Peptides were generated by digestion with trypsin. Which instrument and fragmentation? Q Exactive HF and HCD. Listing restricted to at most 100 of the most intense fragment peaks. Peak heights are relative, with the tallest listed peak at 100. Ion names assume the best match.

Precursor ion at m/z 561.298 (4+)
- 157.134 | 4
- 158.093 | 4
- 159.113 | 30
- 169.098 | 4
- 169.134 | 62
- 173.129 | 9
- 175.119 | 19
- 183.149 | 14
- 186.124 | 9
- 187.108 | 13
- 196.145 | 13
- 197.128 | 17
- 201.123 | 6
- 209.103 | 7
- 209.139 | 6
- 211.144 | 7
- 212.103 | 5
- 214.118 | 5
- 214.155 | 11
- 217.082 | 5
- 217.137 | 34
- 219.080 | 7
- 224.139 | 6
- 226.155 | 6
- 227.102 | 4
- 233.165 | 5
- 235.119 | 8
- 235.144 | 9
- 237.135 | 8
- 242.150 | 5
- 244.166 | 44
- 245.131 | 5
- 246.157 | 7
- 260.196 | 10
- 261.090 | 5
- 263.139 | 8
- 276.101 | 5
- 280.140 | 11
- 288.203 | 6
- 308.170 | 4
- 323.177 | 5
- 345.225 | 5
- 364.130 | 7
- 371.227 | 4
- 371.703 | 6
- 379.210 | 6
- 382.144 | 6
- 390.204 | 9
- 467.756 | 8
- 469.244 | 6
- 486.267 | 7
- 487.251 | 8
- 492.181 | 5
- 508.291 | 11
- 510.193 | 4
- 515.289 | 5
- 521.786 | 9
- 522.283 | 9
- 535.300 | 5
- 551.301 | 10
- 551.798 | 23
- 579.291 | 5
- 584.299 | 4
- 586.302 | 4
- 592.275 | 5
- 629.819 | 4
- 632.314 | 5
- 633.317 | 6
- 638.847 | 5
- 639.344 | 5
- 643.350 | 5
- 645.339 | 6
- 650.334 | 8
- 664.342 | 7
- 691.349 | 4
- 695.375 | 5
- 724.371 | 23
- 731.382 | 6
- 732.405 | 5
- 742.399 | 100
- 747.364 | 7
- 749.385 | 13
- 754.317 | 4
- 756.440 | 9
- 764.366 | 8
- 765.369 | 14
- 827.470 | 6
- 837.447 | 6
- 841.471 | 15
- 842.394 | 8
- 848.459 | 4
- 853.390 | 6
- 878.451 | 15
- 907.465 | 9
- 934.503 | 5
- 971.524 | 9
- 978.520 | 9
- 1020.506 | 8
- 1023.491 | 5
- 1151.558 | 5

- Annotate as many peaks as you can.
  158.093 is y1-17 | 175.119 is y1 | 217.137 is a2 | 242.150 is int VAA | 245.131 is b2 | 246.157 is y2 | 280.140 is int AAH | 308.170 is int AHV | 323.177 is y5(2+) | 345.225 is y3 | 371.703 is y6(2+) | 379.210 is int VAAH | 508.291 is y4 | 535.300 is y15(3+) | 633.317 is b18(3+) | 638.847 is y12(2+) | 639.344 is y12(2+) M+1 | 645.339 is y5 | 742.399 is y6 | 754.317 is b7 | 841.471 is y7 | 853.390 is b8 | 978.520 is y8 | 1023.491 is b10

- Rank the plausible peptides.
  LMEAGHDVLGVAAHVPHYVAR (confidence 99%)
Further peaks fit a co-eluting peptide: VYKGTAEPLYSMVPK [z=3] - 244.166 is y2 | 263.139 is b2 | 724.371 is y6 | 749.385 is b7 | 837.447 is y7 | 934.503 is y8